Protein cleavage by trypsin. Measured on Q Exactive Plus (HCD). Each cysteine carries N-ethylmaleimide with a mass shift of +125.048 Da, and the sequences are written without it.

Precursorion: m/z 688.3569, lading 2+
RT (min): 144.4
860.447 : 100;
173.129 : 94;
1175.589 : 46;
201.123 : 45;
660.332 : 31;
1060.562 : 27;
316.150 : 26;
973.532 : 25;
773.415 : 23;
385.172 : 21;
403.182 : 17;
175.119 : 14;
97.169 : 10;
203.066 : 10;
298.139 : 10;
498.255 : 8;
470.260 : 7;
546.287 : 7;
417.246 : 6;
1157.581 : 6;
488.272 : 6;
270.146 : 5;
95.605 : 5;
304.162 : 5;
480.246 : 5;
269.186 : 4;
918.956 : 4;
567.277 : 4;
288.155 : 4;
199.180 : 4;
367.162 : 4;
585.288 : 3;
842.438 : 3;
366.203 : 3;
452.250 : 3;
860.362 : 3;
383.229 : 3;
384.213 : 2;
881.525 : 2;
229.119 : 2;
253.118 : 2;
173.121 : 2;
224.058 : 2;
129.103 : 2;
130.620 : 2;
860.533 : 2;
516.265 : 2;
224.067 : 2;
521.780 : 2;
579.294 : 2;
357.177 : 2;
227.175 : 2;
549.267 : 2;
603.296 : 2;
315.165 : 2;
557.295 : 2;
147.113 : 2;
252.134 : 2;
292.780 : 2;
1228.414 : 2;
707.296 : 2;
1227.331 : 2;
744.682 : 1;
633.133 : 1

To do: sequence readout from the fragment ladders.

The precursor at m/z 688.3569 with charge 2+ has a neutral mass of 1374.699 Da.

y series, read from the C-terminus, starting from water plus a proton (19.018):
y1 175.119: +156.101 = R
y2 304.162: +129.043 = E
y3 417.246: +113.084 = L/I
y4 546.287: +129.041 = E
y5 660.332: +114.045 = N
y6 773.415: +113.083 = L/I
y7 860.447: +87.032 = S
y8 973.532: +113.085 = L/I
y9 1060.562: +87.030 = S
y10 1175.589: +115.027 = D
The last y ion falls 200.12 short of MH+, which corresponds to a mass that would fit L/I + S, or T + V

b series (read from the N-terminus; start 1.007, a proton):
b2 201.123: +200.116 = a mass that would fit L/I + S, or T + V
b3 316.150: +115.027 = D
b4 403.182: +87.032 = S
b5 516.265: +113.083 = L/I
b6 603.296: +87.031 = S

Result: {200.116}DSLSLNELER, incomplete where a mass is shown. Any L could be I.

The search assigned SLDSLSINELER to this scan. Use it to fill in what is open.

SL weighs 200.116, for the gap of 200.116.
Peptide mass: 1374.699 Da (calculated).

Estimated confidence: high
Annotated peaks: 173.13 -> a2, 175.12 -> y1, 201.12 -> b2, 203.07 -> DS internal, 229.12 -> LD internal, 288.16 -> a3, 298.14 -> b3-H2O, 304.16 -> y2, 315.17 -> SIN internal, 316.15 -> b3, 357.18 -> INE internal, 385.17 -> b4-H2O, 403.18 -> b4, 417.25 -> y3, 470.26 -> INEL internal, 488.27 -> a5, 498.26 -> b5-H2O, 516.27 -> b5, 521.78 -> y9-H2O²⁺, 546.29 -> y4, 579.29 -> y10-H2O²⁺, 585.29 -> b6-H2O, 603.30 -> b6, 660.33 -> y5, 773.42 -> y6, 842.44 -> y7-H2O, 860.45 -> y7, 973.53 -> y8, 1060.56 -> y9, 1157.58 -> y10-H2O, 1175.59 -> y10